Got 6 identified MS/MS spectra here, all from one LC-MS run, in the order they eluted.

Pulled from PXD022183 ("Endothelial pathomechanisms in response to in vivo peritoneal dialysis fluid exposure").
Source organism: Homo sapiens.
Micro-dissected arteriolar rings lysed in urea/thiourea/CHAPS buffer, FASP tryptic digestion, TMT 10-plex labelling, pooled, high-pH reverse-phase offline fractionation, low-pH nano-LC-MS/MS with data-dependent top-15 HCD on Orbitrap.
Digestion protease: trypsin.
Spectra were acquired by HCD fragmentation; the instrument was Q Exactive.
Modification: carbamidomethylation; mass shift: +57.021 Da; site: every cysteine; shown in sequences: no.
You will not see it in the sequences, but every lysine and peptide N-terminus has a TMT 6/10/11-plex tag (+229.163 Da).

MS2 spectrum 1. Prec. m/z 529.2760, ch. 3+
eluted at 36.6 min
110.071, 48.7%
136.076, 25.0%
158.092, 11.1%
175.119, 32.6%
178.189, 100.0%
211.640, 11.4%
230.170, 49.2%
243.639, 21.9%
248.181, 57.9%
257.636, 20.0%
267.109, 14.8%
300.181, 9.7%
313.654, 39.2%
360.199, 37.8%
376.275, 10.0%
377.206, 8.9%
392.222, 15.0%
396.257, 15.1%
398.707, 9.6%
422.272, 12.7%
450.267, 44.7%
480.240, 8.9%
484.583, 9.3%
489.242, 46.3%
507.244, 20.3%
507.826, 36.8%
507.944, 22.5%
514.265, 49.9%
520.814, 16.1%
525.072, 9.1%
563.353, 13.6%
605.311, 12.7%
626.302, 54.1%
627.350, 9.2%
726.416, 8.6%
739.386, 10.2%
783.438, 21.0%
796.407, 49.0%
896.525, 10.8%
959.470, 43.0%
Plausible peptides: {"M[Oxidation]HLYGLHEGQR": "firm, 99%"}
Formula: C66[13C]4H109N20[15N]O19S
Matched intensity: 67%
From protein: Tenascin-X (TNXB, P22105)
Labelled peaks: 110.071 Imm-H, 136.076 Imm-Y, 158.092 y1-NH3, 175.119 y1, 230.170 tag ion, 257.636 b2^2, 267.109 int HE, 313.654 y5^2, 360.199 y3, 377.206 b1, 398.707 y7^2, 450.267 b2-CH4SO, 480.240 y8^2, 489.242 y4, 507.944 precursor-CH4SO^3, 514.265 b2, 563.353 b3-CH4SO, 605.311 y10^2, 626.302 y5, 627.350 b3, 726.416 b4-CH4SO, 739.386 y6, 783.438 b5-CH4SO, 796.407 y7, 896.525 b6-CH4SO, 959.470 y8

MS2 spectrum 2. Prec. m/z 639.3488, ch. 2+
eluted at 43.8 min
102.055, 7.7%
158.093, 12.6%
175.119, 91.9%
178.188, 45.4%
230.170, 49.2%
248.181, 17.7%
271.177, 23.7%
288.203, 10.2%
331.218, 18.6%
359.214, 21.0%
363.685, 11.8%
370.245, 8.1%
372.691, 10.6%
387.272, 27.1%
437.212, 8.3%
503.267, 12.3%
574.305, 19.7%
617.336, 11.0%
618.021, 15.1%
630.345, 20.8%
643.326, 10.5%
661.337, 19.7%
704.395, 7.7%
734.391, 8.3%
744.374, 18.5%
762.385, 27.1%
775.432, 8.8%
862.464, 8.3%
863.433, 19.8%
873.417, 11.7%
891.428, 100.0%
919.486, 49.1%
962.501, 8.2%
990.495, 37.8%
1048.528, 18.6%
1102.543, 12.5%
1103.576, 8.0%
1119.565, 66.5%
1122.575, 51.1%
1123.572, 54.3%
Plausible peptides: {"EGSASTEVLR": "firm, 99%"}
Formula: C50[13C]4H93N14[15N]O20
Matched intensity: 67%
From protein: U5 small nuclear ribonucleoprotein 200 kDa helicase (SNRNP200, O75643)
Labelled peaks: 102.055 Imm-E, 158.093 y1-NH3, 175.119 y1, 230.170 tag ion, 271.177 y2-NH3, 288.203 y2, 331.218 a1, 359.214 b1, 370.245 y3-NH3, 387.272 y3, 503.267 b3, 574.305 b4, 630.345 precursor-H2O^2, 643.326 b5-H2O, 661.337 b5, 704.395 y6, 734.391 a6, 744.374 b6-H2O, 762.385 b6, 775.432 y7, 862.464 y8, 863.433 a7, 873.417 b7-H2O, 891.428 b7, 919.486 y9, 962.501 a8, 990.495 b8, 1103.576 b9

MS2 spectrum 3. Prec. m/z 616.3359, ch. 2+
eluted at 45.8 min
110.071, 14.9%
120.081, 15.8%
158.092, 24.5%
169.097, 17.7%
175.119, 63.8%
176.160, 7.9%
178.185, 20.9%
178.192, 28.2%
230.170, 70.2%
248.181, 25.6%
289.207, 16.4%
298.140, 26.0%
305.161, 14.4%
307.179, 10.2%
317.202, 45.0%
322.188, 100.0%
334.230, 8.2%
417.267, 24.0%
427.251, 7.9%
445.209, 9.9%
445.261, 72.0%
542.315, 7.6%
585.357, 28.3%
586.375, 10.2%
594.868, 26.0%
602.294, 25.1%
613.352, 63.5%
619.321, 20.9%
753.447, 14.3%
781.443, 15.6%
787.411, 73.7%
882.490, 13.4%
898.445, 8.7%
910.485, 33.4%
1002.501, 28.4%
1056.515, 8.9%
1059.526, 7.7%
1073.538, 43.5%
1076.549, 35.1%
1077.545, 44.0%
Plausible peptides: {"SQPAPAEFR": "firm, 99%"}
Formula: C52[13C]4H87N14[15N]O16
Matched intensity: 72%
From protein: 3-mercaptopyruvate sulfurtransferase (MPST, P25325)
Labelled peaks: 120.081 Imm-F, 158.092 y1-NH3, 169.097 int PA, 175.119 y1, 230.170 tag ion, 289.207 a1, 298.140 int PAE, 305.161 y2-NH3, 317.202 b1, 322.188 y2, 417.267 a2, 427.251 b2-H2O, 445.209 int PAEF, 445.261 b2, 542.315 b3, 585.357 a4, 602.294 y5-NH3, 613.352 b4, 619.321 y5, 753.447 a6, 781.443 b6, 787.411 y7, 882.490 a7, 898.445 y8-NH3, 910.485 b7

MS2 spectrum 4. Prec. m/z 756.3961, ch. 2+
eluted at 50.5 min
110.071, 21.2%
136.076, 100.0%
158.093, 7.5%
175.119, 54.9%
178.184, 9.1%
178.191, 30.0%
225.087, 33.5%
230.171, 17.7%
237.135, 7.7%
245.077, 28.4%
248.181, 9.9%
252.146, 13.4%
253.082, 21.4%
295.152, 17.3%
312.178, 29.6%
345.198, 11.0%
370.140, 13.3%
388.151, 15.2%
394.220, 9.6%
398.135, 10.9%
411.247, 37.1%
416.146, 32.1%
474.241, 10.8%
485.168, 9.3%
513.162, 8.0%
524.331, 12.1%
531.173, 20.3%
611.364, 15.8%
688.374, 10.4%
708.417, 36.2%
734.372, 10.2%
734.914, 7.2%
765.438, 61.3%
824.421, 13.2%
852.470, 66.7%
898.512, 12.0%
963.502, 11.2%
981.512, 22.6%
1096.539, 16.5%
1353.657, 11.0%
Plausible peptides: {"DELTPLHCAAR": "firm, 99%"}
Formula: C61[13C]4H107N18[15N]O20S
Matched intensity: 18%
From protein: Ankyrin-1 (ANK1, P16157)
Labelled peaks: 110.071 Imm-H, 158.093 y1-NH3, 175.119 y1, 230.171 tag ion, 345.198 b1, 474.241 b2, 688.374 b4, 824.421 y7, 898.512 b6

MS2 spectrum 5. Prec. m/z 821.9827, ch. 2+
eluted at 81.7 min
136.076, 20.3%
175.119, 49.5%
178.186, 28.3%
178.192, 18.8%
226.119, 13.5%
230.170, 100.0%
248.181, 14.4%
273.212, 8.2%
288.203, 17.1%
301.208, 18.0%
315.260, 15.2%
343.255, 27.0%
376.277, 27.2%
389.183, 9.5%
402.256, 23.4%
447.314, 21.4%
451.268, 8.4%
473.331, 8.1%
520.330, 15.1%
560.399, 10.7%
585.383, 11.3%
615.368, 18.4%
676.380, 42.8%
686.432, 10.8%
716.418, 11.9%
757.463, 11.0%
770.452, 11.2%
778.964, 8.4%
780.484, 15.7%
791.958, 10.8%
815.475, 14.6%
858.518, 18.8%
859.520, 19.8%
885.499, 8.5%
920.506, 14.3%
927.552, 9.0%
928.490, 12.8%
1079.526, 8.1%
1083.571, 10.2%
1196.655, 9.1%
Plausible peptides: {"ATVNTFGYIAK": "firm, 99%"}
Formula: C71[13C]8H125N15[15N]2O20
Matched intensity: 45%
From protein: Splicing factor 3B subunit 1 (SF3B1, O75533)
Labelled peaks: 136.076 Imm-Y, 230.170 tag ion, 273.212 a1, 301.208 b1, 376.277 y1, 402.256 b2, 447.314 y2, 473.331 a3, 560.399 y3, 615.368 b4, 716.418 b5, 780.484 y5, 920.506 b7, 927.552 y6, 1083.571 b8, 1196.655 b9

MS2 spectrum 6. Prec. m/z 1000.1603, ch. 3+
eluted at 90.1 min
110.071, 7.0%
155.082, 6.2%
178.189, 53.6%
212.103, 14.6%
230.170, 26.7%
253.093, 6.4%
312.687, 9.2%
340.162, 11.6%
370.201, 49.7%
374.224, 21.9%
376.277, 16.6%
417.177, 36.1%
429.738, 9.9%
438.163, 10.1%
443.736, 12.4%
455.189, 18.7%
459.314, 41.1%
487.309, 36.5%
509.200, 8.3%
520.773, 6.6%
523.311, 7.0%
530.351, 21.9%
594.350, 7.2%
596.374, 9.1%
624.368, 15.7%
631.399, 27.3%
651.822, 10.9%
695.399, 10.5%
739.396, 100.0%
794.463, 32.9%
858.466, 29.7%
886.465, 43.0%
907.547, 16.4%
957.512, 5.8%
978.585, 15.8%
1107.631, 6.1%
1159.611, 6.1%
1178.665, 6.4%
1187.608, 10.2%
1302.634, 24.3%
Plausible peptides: {"GSIHDFPGFDPNQDAEALYTAM[Oxidation]K": "firm, 99%"}
Formula: C128[13C]8H202N30[15N]2O42S
Matched intensity: 90%
From protein: Annexin A6 (ANXA6, P08133)
Labelled peaks: 110.071 Imm-H, 155.082 int PG, 212.103 int PN, 230.170 tag ion, 253.093 int HD, 312.687 b4^2, 340.162 int PNQ, 370.201 b5^2, 374.224 b2, 376.277 y1, 417.177 int DFPG, 429.738 y5^2, 443.736 b6^2, 455.189 int DPNQ, 459.314 a3, 487.309 b3, 520.773 b8^2, 523.311 y2, 530.351 y3-CH4SO, 594.350 y3, 596.374 a4, 624.368 b4, 631.399 y4-CH4SO, 651.822 b10^2, 695.399 y4, 739.396 b5, 794.463 y5-CH4SO, 858.466 y5, 886.465 b6, 907.547 y6-CH4SO, 978.585 y7-CH4SO, 1107.631 y8-CH4SO, 1159.611 a9, 1178.665 y9-CH4SO, 1187.608 b9, 1302.634 b10